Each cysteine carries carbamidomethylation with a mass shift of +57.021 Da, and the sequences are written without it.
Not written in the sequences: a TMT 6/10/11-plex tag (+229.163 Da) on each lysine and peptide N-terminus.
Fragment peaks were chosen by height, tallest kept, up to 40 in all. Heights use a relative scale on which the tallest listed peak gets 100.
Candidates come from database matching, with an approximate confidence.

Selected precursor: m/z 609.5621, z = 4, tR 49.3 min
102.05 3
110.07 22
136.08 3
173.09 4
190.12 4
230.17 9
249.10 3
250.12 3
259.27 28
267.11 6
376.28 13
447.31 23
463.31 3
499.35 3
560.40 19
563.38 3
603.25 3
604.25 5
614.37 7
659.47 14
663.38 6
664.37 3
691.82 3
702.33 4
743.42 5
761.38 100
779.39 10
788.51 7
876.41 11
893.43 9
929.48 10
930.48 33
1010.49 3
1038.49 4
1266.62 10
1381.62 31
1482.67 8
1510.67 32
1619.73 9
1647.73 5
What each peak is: 376.28 (y1); 447.31 (y2); 560.40 (y3); 659.47 (y4); 788.51 (y5); 761.38 (b4); 1038.49 (b6); 1381.62 (b9); 1510.67 (b10); 1647.73 (b11); 1010.49 (a6); 1482.67 (a10); 1619.73 (a11); 249.10 (internal EH-H2O); 267.11 (internal EH); 102.05 (immonium E); 110.07 (immonium H); 136.08 (immonium Y); 230.17 (whole tag)
Possible sequences:
1. YRDN[-17.0265]NYLDDEHEVIAK, probability 0.50
2. YRDNN[-17.0265]YLDDEHEVIAK, probability 0.25
Positional isomers that this scan does not fully resolve.

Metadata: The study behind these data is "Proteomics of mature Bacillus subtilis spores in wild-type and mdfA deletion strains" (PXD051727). The biological source of the sample is Bacillus subtilis PY79. Sample details: strain: PY79; material: mature spores; extract: high pH reversed-phase peptide fraction; fraction: 1. Cleavage enzyme: trypsin. Acquisition was done on Orbitrap Fusion.